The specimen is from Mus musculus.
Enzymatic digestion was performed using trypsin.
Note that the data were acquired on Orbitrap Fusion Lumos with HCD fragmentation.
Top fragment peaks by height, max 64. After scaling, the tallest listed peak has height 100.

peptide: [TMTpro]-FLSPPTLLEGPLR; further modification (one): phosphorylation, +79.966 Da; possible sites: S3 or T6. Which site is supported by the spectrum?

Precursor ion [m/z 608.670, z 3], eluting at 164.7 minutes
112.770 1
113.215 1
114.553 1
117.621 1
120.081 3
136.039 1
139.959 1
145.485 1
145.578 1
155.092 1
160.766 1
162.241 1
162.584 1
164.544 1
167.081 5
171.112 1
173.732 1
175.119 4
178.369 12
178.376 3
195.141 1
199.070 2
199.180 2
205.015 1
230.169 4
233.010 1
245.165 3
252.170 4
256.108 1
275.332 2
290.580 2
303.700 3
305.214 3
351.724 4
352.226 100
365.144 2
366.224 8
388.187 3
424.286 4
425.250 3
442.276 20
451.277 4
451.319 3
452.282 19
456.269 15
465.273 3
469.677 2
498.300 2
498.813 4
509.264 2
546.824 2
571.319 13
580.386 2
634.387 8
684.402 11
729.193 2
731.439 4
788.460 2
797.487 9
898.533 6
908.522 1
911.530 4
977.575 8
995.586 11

The assignment to S3 agrees with y10^2 at 546.824, y8 at 898.533 and y9 at 995.586, while the assignment to T6 does not. The modification is on S3: [TMTpro]-FLS[Phospho]PPTLLEGPLR.

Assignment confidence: confident
Peak annotations: 442.28: y4, 452.28: b1, 571.32: y5, 684.40: y6, 995.59: y9, 797.49: y7, 634.39: b3-H3PO4, 977.58: y9-H2O, 898.53: y8, 175.12: y1, 424.29: a1, 731.44: b4-H3PO4, 305.21: cleaved tag, 425.25: y4-NH3, 120.08: immonium F, 546.82: y10^2, 498.30: y9^2